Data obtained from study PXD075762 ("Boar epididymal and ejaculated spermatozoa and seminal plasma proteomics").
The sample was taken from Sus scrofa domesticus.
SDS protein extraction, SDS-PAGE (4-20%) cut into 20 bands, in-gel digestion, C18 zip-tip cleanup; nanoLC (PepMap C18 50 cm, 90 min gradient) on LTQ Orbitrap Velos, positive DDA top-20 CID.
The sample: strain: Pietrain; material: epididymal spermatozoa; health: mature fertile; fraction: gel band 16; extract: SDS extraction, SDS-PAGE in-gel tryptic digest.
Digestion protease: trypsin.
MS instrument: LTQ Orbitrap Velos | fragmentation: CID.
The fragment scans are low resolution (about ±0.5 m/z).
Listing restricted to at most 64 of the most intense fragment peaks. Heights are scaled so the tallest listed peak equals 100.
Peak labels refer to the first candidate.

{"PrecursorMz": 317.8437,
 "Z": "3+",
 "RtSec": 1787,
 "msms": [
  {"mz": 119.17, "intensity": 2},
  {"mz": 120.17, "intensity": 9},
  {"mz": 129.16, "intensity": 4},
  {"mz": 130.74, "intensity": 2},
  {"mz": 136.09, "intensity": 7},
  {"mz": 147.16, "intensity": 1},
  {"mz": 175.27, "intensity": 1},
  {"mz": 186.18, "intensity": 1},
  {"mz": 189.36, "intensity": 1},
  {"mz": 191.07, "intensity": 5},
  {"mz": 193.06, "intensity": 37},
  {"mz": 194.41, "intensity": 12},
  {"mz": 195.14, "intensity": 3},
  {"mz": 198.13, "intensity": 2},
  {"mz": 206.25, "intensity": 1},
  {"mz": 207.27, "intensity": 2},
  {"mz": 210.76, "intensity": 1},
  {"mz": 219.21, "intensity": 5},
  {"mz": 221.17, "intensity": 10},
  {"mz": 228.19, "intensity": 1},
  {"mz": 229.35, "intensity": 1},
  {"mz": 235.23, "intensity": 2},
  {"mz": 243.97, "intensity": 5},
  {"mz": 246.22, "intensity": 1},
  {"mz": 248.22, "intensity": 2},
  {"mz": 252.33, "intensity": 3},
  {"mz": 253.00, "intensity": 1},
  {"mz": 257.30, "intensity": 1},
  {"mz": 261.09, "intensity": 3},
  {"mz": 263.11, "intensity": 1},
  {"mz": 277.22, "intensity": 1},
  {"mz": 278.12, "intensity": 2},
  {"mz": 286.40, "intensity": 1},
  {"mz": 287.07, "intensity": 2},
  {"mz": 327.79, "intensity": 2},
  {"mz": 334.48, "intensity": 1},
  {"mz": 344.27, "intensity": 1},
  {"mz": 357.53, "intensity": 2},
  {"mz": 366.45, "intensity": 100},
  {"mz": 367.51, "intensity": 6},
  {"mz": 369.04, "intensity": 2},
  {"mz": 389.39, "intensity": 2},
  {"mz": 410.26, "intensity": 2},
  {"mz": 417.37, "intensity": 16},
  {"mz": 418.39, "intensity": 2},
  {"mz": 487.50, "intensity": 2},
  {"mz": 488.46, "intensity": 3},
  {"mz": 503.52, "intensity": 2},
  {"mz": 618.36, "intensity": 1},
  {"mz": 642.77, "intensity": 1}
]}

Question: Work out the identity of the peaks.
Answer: y6++ = 366.45 | a2 = 193.06 | y3++ = 194.41 | b2 = 221.17 | immonium Y = 136.09 | y4++ = 252.33

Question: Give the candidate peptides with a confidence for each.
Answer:
1. GYIDDLKK (90%)

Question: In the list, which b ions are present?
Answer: b2.

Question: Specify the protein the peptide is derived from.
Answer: Sodium/potassium-transporting ATPase subunit beta (ATP1B3, A0A0B8RT78), residues 105 to 112.

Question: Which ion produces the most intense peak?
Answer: The peak at m/z 366.45 is the ion y6++, which here means the last 6 residues (IDDLKK), charge 2+.

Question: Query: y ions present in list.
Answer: y3, y4 and y6.